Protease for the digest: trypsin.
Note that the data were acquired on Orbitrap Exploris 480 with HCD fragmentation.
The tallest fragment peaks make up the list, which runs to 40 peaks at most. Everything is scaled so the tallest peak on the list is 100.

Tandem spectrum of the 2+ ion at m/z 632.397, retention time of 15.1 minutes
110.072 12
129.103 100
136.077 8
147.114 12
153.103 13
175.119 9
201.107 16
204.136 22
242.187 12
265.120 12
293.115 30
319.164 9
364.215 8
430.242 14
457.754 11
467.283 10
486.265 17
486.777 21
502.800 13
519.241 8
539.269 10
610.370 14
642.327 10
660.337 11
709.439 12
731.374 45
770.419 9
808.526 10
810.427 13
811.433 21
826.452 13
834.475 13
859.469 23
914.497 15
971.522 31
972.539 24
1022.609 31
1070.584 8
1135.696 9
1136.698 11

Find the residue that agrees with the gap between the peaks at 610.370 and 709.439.
Taking the difference yields 99.069, in agreement with valine (V), residue mass 99.068.

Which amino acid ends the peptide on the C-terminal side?
Lysine, written K.

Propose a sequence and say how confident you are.
KIDVVVHAAALK
Posterior probability: 99%
Also possible: none found

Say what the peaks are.
110.072 is immonium H | 129.103 is y1-H2O | 147.114 is y1 | 242.187 is b2 | 467.283 is b9 2+ | 502.800 is b10 2+ | 610.370 is y6 | 709.439 is y7 | 1022.609 is y10 | 1135.696 is y11 | 1136.698 is y11 isotope

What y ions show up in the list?
y1, y6, y7, y10 and y11.

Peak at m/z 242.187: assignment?
What appears at m/z 242.187 is b2, namely the first 2 residues (KI), charge 1+.